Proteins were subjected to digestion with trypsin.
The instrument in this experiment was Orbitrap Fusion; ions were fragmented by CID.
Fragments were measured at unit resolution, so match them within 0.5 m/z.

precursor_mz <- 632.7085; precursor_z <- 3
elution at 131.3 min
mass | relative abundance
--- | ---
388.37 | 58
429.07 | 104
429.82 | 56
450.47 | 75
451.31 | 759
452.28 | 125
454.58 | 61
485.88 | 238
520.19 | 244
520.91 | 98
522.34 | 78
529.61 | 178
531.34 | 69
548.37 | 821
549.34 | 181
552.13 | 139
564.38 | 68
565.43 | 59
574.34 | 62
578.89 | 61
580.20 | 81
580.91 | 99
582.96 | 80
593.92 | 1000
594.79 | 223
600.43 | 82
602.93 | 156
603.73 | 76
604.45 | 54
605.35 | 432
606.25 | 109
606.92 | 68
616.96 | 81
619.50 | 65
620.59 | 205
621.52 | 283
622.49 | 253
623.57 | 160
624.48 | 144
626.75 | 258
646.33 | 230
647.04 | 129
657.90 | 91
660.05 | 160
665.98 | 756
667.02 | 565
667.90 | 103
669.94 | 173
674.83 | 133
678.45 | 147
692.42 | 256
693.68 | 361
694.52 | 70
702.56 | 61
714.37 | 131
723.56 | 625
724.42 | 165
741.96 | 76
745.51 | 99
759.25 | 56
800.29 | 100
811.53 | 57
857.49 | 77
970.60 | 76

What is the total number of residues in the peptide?
12 residues in total.

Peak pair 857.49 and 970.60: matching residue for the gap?
gap=113.11; residue=leucine or isoleucine (L/I); residue mass=113.08

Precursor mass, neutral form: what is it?
Neutral mass = 3 × (m/z − 1.00728) = 1895.104 Da.

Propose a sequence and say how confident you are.
(tmtpro)-EPNLVISFSGPK(tmtpro)
Probability correct: 99%
Other candidates: none close

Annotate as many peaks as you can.
451.31 (y1), 452.28 (y1 13C), 485.88 (b6 2+), 520.19 (y7 2+ or b7-H2O 2+), 529.61 (b7 2+), 548.37 (y2), 549.34 (y2 13C), 593.92 (b8-H2O 2+), 602.93 (b8 2+), 605.35 (y3), 606.25 (y3 13C), 646.33 (b9 2+), 665.98 (b10-H2O 2+), 692.42 (y4), 723.56 (b11 2+), 857.49 (b5), 970.60 (b6)

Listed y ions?
y1, y2, y3 and y4.

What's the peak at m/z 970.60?
What appears at m/z 970.60 is b6, namely the first 6 residues (EPNLVI), charge 1+.

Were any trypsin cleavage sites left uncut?
No missed cleavages.